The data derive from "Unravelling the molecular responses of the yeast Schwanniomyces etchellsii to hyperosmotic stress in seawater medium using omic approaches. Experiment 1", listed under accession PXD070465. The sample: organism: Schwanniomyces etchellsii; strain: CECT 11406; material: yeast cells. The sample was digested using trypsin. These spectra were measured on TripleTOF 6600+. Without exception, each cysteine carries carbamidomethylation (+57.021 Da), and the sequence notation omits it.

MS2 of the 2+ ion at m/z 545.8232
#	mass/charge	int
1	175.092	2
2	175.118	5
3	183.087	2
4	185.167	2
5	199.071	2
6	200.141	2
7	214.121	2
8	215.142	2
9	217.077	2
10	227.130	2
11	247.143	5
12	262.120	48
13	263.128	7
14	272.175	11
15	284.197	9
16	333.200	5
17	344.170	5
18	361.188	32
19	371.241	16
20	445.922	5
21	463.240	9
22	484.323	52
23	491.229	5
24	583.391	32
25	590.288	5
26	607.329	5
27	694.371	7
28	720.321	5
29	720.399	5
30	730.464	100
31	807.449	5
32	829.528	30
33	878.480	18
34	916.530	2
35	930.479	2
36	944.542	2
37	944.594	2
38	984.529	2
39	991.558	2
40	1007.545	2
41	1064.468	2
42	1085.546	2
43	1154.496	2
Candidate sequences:
* FNVFVIVPR | confident
PTMs: none
Chemical formula: C54H83N13O11
Theoretical neutral mass: 1089.6335 Da
Precursor error: -1.5 ppm
Share of listed intensity explained: 76%
Order not fixed by the main ion series: F1-N2
Labelled peaks: 730.464 [y6]; 484.323 [y4]; 262.120 [b2]; 361.188 [b3]; 583.391 [y5]; 829.528 [y7]; 371.241 [y3]; 272.175 [y2]; 175.118 [y1]; 247.143 [internal VF]; 491.229 [b4-NH3]; 590.288 [b5-NH3]; 607.329 [b5]; 720.399 [b6]; 916.530 [b8]